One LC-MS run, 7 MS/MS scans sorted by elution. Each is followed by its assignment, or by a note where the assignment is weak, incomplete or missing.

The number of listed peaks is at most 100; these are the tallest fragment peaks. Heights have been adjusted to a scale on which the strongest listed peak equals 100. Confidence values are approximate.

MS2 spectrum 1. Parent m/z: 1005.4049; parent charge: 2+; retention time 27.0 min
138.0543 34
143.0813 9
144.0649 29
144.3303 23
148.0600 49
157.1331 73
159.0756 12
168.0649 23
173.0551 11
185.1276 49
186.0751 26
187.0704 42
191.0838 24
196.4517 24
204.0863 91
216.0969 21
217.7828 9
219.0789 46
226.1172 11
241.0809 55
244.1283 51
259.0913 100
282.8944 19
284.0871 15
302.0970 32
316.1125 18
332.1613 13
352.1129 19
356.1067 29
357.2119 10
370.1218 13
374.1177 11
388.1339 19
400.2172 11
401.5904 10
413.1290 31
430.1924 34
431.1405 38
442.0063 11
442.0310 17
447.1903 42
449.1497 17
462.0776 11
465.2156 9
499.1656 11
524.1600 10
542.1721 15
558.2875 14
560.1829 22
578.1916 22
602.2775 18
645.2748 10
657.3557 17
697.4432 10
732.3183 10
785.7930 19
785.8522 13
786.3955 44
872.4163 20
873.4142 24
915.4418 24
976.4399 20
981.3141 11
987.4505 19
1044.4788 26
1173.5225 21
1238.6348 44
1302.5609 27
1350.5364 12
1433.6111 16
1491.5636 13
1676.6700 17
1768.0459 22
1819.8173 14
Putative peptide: EEDGEEDGDDGEN(deam)SAGKKK, probability 45%
Explained peaks:
mz,ion
259.0913,b2
241.0809,b2-H2O
431.1405,b4
413.1290,b4-H2O
356.1067,b3-H2O
560.1829,b5
1433.6111,y14-NH3
542.1721,b5-H2O
374.1177,b3

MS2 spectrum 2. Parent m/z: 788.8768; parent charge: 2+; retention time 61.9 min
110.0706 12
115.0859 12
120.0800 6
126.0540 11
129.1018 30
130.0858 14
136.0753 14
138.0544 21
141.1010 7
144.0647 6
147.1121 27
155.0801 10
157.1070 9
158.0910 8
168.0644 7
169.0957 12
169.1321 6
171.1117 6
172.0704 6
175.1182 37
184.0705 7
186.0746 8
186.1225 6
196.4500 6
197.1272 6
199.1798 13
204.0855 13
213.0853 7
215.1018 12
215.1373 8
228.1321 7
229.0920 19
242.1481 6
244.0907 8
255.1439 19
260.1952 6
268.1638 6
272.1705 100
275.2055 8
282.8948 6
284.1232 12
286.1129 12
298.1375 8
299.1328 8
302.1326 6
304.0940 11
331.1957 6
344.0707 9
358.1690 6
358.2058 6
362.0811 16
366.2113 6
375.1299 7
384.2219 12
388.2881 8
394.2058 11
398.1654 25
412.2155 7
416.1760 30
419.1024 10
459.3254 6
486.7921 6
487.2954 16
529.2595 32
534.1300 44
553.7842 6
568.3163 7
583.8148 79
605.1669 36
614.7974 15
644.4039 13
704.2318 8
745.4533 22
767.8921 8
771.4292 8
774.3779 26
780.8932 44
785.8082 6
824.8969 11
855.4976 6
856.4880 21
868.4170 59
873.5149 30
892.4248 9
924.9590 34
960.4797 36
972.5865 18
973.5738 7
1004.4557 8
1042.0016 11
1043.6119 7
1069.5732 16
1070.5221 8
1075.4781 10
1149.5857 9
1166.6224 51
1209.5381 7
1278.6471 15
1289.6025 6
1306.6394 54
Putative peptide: C(pyrocam)SMGDAVQTGQALKK, probability 65%
Explained peaks:
mz,ion
534.1300,b5
605.1669,b6
873.5149,y8
129.1018,y1-H2O
147.1121,y1
745.4533,y7
856.4880,y8-NH3
972.5865,y9
362.0811,b3
130.0858,y1-NH3
644.4039,y6
419.1024,b4
344.0707,b3-H2O
388.2881,y3
275.2055,y2
704.2318,b7
1043.6119,y10
855.4976,y8-H2O
486.7921,y9^2
459.3254,y4

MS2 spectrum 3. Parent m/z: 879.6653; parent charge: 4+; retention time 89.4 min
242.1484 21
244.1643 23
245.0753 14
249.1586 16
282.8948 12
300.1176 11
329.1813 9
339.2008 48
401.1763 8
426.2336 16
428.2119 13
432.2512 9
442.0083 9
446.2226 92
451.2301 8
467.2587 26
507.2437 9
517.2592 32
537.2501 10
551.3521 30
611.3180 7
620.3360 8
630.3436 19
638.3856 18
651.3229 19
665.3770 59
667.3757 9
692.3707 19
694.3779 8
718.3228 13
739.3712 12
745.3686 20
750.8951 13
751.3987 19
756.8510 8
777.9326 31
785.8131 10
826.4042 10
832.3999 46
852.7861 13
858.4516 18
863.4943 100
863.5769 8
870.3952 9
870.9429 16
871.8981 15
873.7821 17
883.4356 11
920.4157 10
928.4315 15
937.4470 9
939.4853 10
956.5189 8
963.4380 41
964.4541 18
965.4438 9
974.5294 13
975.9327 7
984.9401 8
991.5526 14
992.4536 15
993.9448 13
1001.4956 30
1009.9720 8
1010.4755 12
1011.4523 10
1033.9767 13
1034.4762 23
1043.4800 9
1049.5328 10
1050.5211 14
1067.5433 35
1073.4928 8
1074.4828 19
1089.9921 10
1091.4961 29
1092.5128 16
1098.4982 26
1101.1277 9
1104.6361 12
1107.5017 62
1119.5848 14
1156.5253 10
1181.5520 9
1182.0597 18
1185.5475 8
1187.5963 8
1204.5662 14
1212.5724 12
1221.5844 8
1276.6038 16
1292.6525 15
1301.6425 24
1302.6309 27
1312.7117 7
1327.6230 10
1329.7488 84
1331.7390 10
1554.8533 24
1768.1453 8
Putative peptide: SASLQSRSRPEEGAGYPMC(cam)GPAPYSAGFERSGR, probability 35%
Explained peaks:
mz,ion
751.3987,y6
871.8981,y16^2
1010.4755,y28^3
920.4157,y17^2
1185.5475,b23-NH3^2

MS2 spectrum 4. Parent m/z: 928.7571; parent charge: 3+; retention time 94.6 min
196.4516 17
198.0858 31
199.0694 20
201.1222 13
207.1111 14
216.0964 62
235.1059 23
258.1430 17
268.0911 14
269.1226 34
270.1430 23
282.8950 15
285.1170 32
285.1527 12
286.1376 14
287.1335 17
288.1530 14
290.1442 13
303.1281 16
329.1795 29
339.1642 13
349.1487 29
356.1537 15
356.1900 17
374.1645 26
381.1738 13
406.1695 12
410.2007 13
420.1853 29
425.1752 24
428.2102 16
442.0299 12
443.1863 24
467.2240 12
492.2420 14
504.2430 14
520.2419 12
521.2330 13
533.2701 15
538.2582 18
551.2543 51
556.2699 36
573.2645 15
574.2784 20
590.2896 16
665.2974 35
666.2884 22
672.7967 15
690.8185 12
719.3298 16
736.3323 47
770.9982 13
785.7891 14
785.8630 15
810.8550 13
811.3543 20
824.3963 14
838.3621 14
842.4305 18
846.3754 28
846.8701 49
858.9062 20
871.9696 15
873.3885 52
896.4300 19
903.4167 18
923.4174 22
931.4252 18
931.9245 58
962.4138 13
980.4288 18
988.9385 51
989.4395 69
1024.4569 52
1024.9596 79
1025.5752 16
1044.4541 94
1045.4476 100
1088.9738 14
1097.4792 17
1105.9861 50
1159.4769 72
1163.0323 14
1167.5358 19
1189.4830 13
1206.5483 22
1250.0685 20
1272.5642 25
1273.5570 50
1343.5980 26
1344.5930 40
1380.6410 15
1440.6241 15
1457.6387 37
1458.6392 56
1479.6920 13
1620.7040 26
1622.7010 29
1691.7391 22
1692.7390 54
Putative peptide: ASQSSLYAN(deam)GIAYNAIDGNHANNFDR, probability 99%
Mods: deamidation on N9; Calculated monoisotopic mass: 2783.2535 Da; Order taken from the database: A1-Q3, S5-L6, G18-N19, N23-F24, D25-R26
Explained peaks:
mz,ion
1044.4541,y9
1024.9596,b20^2
1159.4769,y10
989.4395,y18^2 13C
216.0964,SQ internal
1458.6392,y13 13C
873.3885,y7
1024.4569,y19^2
988.9385,y18^2
551.2543,y4
1105.9861,y20^2
846.8701,y15^2 13C
736.3323,y6
1344.5930,y12 13C
1457.6387,y13
556.2699,b6-H2O
665.2974,y5
269.1226,b3-H2O
285.1170,SQS-H2O internal
198.0858,SQ-H2O internal
349.1487,AYN internal
420.1853,y3-NH3
846.3754,y15^2
1343.5980,y12
1620.7040,y14
374.1645,b4
1272.5642,y11
443.1863,b5-H2O
235.1059,YA internal
270.1430,SSL-H2O internal
1691.7391,y15
574.2784,b6
811.3543,y14^2 13C
980.4288,b10
931.4252,y17^2
1097.4792,y20-NH3^2
287.1335,b3
303.1281,SQS internal
719.3298,b7-H2O
1440.6241,y13-NH3
356.1537,b4-H2O
207.1111,YA-CO internal
286.1376,N(deam)GI internal
288.1530,SSL internal
201.1222,SL internal
810.8550,y14^2
962.4138,b10-H2O
290.1442,y2

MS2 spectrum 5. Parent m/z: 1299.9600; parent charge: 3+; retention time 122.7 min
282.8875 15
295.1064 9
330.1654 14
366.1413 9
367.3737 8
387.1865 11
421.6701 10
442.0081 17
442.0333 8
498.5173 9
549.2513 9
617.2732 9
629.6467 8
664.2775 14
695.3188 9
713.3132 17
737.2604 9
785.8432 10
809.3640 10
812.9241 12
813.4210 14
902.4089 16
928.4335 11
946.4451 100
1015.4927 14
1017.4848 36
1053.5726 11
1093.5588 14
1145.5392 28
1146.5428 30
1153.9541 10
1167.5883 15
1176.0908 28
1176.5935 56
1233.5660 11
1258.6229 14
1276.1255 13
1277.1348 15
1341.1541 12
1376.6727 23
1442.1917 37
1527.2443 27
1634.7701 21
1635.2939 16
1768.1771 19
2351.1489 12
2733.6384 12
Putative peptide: VASELESEGLMAEEAPAVQAQQQ(deam)ELLGAAPGKDEADSK, probability 20% / VASELESEGLMAEEAPAVQAQ(deam)QQELLGAAPGKDEADSK, probability 20% / VASELESEGLMAEEAPAVQAQQ(deam)QELLGAAPGKDEADSK, probability 20% / VASELESEGLMAEEAPAVQ(deam)AQQQELLGAAPGKDEADSK, probability 20%
Explained peaks for the leading candidate:
mz,ion
946.4451,y9
1176.5935,y23^2
1442.1917,y28^2
1017.4848,y10
1146.5428,b11
1145.5392,y12
1527.2443,y30^2
1376.6727,y27^2
902.4089,b9
1635.2939,y32^2
1167.5883,y23-H2O^2
1015.4927,b10
1258.6229,y13
330.1654,SEL internal
664.2775,y6
1341.1541,y26^2
387.1865,b4
928.4335,y9-H2O
549.2513,y5

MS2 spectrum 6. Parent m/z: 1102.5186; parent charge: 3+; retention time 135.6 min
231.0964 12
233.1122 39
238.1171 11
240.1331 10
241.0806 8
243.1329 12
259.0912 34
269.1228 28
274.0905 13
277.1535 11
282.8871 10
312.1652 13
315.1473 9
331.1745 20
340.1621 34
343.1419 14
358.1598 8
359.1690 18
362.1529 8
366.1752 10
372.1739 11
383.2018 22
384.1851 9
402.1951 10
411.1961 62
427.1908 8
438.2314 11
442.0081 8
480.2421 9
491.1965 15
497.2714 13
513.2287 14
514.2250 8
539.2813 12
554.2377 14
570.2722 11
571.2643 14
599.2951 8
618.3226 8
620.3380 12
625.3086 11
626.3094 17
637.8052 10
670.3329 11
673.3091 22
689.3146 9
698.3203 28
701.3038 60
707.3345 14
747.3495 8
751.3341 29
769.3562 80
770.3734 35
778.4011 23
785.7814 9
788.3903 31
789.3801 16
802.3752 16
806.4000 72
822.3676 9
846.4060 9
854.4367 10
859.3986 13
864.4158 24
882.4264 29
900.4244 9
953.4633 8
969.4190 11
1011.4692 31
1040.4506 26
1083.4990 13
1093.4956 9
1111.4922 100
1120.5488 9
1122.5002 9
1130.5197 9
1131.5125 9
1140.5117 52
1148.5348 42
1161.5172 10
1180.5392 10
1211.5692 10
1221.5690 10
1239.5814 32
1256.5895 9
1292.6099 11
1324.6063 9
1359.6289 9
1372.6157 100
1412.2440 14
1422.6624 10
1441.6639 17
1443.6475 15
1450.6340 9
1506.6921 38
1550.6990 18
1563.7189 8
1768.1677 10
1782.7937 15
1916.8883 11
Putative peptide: LYQSTGGVPGGMPGGFP(ox)GGGAAPGGGASSGPTIEEVD as its M+1 isotope, probability 85%
Mods: oxidation on P17; Calculated monoisotopic mass: 3303.4990 Da; Order taken from the database: L1-Y2, Q3-G7, P9-M12, P13-G15, P17-A21, P23-G25, G26-S29, P31-I33, V36-D37
Explained peaks:
mz,ion
1372.6157,y15
806.4000,b8
1148.5348,b12
233.1122,y2
1506.6921,b16
340.1621,PGGGA internal
788.3903,b8-H2O
269.1228,PGGG internal
778.4011,a8
359.1690,PGGF internal
802.3752,y7
789.3801,b8-NH3
1443.6475,y16
491.1965,y4
343.1419,PGGM internal
707.3345,b7
859.3986,y8
570.2722,PTIEE internal
372.1739,IEE internal
277.1535,b2
1161.5172,y12
240.1331,AAP internal
1131.5125,b12-NH3
1359.6289,b15
1130.5197,b12-H2O
689.3146,b7-H2O
427.1908,P(ox)GGGAA internal
358.1598,EEV internal
362.1529,y3

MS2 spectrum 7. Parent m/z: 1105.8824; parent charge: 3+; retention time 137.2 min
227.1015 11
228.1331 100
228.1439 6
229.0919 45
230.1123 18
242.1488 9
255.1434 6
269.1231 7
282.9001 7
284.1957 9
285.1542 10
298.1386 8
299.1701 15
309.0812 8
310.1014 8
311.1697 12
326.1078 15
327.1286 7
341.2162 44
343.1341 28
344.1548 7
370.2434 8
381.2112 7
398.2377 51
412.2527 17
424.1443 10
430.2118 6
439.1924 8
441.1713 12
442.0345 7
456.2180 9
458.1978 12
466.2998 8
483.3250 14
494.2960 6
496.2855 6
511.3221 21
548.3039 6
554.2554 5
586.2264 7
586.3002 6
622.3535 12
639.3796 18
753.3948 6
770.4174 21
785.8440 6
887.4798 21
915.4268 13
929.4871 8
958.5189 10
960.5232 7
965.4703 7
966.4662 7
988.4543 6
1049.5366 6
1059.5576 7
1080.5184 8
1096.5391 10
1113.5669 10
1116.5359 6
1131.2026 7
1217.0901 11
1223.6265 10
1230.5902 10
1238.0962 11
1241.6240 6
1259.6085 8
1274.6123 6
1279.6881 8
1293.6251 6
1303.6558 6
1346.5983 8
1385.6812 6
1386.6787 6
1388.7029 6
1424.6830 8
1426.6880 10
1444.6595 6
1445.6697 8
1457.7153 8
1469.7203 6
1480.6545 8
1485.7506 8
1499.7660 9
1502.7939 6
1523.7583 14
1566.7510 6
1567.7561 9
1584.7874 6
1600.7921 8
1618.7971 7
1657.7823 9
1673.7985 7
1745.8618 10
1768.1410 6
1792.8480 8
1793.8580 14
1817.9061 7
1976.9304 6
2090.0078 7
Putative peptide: NIIGLQMGTNAGASQAGMTGYGRPR(cit)QIINNNP, probability 80% / NIIGLQMGTNAGASQAGMTGYGR(cit)PRQIINNNP, probability 5%
Explained peaks for the leading candidate:
mz,ion
228.1331,b2
398.2377,b4
341.2162,b3
343.1341,NNN internal
770.4174,b7
511.3221,b5
230.1123,y2
639.3796,b6
412.2527,IGLQ internal
299.1701,GLQ internal
483.3250,a5
622.3535,b6-NH3
458.1978,y4
441.1713,y4-NH3
1113.5669,b11
1096.5391,b11-NH3
1567.7561,b17-NH3
456.2180,INNN internal
284.1957,IIG internal
1499.7660,y13
370.2434,a4
1279.6881,y11
344.1548,y3
327.1286,y3-NH3
381.2112,b4-NH3
753.3948,b7-NH3
1049.5366,y9-NH3
1566.7510,b17-H2O
430.2118,GLQM internal
496.2855,PR(cit)QI internal
1116.5359,b23-H2O^2
1241.6240,b13
494.2960,b5-NH3
554.2554,y5-NH3

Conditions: Sample source (organism): Sparus aurata. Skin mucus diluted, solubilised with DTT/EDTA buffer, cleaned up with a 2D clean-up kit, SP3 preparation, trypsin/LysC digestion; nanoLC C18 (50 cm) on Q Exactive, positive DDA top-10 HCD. Recorded for this sample: material: skin mucus; treatment: hypoxia. Digestion of the proteins employed trypsin. The mass spectrometer was Q Exactive.